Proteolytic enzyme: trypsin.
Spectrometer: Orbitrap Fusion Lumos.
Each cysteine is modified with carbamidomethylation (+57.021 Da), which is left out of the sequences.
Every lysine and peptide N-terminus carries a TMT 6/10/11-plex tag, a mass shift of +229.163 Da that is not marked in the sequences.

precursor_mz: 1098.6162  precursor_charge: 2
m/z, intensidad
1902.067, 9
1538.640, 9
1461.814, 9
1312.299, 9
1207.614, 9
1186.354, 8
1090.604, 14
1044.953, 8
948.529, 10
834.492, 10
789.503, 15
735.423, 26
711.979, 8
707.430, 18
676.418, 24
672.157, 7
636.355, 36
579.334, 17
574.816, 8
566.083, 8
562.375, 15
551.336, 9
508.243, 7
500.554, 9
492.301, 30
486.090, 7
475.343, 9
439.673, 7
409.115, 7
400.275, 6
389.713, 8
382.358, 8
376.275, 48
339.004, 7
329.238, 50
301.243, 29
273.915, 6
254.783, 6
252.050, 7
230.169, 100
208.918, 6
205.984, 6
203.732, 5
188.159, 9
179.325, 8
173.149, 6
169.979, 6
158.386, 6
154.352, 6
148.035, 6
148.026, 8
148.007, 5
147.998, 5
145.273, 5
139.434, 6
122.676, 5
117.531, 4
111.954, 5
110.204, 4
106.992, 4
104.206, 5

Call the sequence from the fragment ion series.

With m/z 1098.6162 and charge 2+, the precursor has a neutral mass of 2195.218 Da.

For the y series, read from the C-terminus and start from water plus a proton (19.018):
y1 376.275: +357.257 = K(+229.16)
y2 475.343: +99.068 = V
y3 562.375: +87.032 = S
y4 676.418: +114.043 = N
y5 789.503: +113.085 = L/I
y ion 1461.814: +672.311 = an unread stretch
Whole peptide (MH+) minus the last y ion: 734.41 = an unread stretch

Series: b; read from: N-terminus; start: a proton (1.007):
b1 329.238: +328.231 = V with the terminal +229.16
b2 492.301: +163.063 = Y
b3 579.334: +87.033 = S
b4 636.355: +57.021 = G
b5 735.423: +99.068 = V
b6 834.492: +99.069 = V
b7 948.529: +114.037 = N
b ion 1207.614: +259.085 = a gap that fits C(+57.02) + V, or M + Q (order open)

From b 1207.614, y 789.503 and the neutral mass: 200.12 = a gap that fits L/I + S, or T + V (order open)

That gives VYSGVVN[259.085 Da][200.12 Da]LNSVK; these steps do not settle the rest. Leu and Ile weigh the same, so both are written L.

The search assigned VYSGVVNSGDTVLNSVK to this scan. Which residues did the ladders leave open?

Gap 259.085 -> SGD (259.080)
Gap 200.12 -> TV (200.116)
The whole peptide comes to 2195.220 Da, against 2195.218 measured.

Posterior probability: 0.99
Identified fragments: intact tag at 230.169; b1+ at 329.238; y1+ at 376.275; b4+ at 636.355; b2+ at 492.301; a1+ at 301.243; b5+ at 735.423; y4+ at 676.418; a5+ at 707.430; b3+ at 579.334; y3+ at 562.375; y5+ at 789.503; b6+ at 834.492; b7+ at 948.529; y2+ at 475.343; b10+ at 1207.614; y12+ at 1461.814; a3+ at 551.336